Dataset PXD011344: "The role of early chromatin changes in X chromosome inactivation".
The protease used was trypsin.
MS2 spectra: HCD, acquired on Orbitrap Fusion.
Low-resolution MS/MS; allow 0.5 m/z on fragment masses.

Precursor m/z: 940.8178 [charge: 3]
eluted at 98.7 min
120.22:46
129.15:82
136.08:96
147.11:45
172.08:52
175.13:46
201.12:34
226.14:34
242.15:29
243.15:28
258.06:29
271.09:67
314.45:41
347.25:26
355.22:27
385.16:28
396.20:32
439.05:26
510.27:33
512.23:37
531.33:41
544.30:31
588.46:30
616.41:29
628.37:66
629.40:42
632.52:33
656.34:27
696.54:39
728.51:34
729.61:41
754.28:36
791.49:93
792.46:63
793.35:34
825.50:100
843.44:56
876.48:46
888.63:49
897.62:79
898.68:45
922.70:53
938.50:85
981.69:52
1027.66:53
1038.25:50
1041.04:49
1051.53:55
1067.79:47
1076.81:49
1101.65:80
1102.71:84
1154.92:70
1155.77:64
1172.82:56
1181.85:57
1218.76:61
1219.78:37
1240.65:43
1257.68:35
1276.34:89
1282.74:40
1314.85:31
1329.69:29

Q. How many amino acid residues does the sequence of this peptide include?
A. Residues: 25.

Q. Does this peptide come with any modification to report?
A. None to report.

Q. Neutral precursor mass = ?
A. The neutral mass is 2819.432 Da, from (m/z − 1.00728) × 3.

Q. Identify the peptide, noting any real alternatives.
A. NGVNQGVAYRDIFEGVYFPAISLYK (firm, 98%)

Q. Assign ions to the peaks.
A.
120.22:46 [Imm-F]
129.15:82 [y(1)-18]
136.08:96 [Imm-Y]
147.11:45 [y(1)]
172.08:52 [b(2)]
175.13:46 [?]
201.12:34 [?]
226.14:34 [?]
242.15:29 [?]
243.15:28 [?]
258.06:29 [?]
271.09:67 [b(3)]
314.45:41 [?]
347.25:26 [?]
355.22:27 [?]
385.16:28 [b(4)]
396.20:32 [?]
439.05:26 [?]
510.27:33 [y(4)]
512.23:37 [?]
531.33:41 [?]
544.30:31 [?]
588.46:30 [?]
616.41:29 [?]
628.37:66 [?]
629.40:42 [?]
632.52:33 [?]
656.34:27 [?]
696.54:39 [?]
728.51:34 [?]
729.61:41 [?]
754.28:36 [?]
791.49:93 [y(7)]
792.46:63 [?]
793.35:34 [?]
825.50:100 [?]
843.44:56 [?]
876.48:46 [?]
888.63:49 [?]
897.62:79 [?]
898.68:45 [?]
922.70:53 [?]
938.50:85 [y(8)]
981.69:52 [?]
1027.66:53 [?]
1038.25:50 [?]
1041.04:49 [y(17)^2]
1051.53:55 [?]
1067.79:47 [?]
1076.81:49 [y(18)^2]
1101.65:80 [y(9)]
1102.71:84 [?]
1154.92:70 [y(20)^2]
1155.77:64 [?]
1172.82:56 [?]
1181.85:57 [?]
1218.76:61 [y(21)^2]
1219.78:37 [?]
1240.65:43 [?]
1257.68:35 [y(11)]
1276.34:89 [?]
1282.74:40 [?]
1314.85:31 [?]
1329.69:29 [?]